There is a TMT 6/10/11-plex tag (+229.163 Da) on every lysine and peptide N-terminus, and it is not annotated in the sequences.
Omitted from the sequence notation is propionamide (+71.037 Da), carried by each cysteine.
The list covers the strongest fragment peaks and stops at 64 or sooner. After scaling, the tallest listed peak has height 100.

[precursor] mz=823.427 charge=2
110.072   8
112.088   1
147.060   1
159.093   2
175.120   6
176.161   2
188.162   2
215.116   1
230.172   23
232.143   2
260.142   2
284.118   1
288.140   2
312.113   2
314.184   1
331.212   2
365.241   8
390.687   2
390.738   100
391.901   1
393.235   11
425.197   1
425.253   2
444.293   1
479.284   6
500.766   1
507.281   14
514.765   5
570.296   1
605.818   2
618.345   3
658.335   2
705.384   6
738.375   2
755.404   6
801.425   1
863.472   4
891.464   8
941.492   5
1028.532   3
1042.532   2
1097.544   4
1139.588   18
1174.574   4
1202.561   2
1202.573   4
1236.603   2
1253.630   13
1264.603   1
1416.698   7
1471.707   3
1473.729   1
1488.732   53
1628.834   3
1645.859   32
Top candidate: YNPTWHCIVGR
ID confidence: very strong
Other candidates: nothing close
Mods: only the fixed ones; Formula: C72[13C]4H113N20[15N]O18S; Calculated monoisotopic mass: 1644.8398 Da; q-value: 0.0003; Residues the ladder does not order: none
Matched peaks: imm H at 110.072, imm R-NH3 at 112.088, imm W at 159.093, y1 at 175.120, y2-NH3 at 215.116, cleaved tag at 230.172, y2 at 232.143, y3-NH3 at 314.184, y3 at 331.212, a1 at 365.241, b1 at 393.235, internal-TWH at 425.197, y4 at 444.293, a2 at 479.284, b2 at 507.281, b6(2+) at 514.765, y9(2+) at 570.296, y5 at 618.345, b8(2+) at 658.335, b4 at 705.384, y6-NH3 at 738.375, y6 at 755.404, a5 at 863.472, b5 at 891.464, y7 at 941.492, b6 at 1028.532, y8 at 1042.532, y9 at 1139.588, a7 at 1174.574, b7 at 1202.561, y10-NH3 at 1236.603, y10 at 1253.630, parent at 1645.859

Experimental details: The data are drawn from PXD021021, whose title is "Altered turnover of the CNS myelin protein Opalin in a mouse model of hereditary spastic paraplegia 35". The sample originates from Mus musculus. Myelin purified from brain by sucrose gradient; acetone precipitation, DTT reduction, acrylamide alkylation, trypsin digestion, TMTsixplex labelling, OFFGEL fractionation (12 fractions), StageTip desalting; Easy-nLC C18 60 min gradient, Orbitrap Velos HCD top10. Sample details: material: brain myelin; mixed conditions: wild type and FA2H knockout at 6, 13 and 17 months. Peptides were generated by digestion with trypsin. Source instrument: LTQ Orbitrap Velos. These are deconvoluted peaks, so an ion of higher charge, the precursor included, can appear at its 1+ m/z.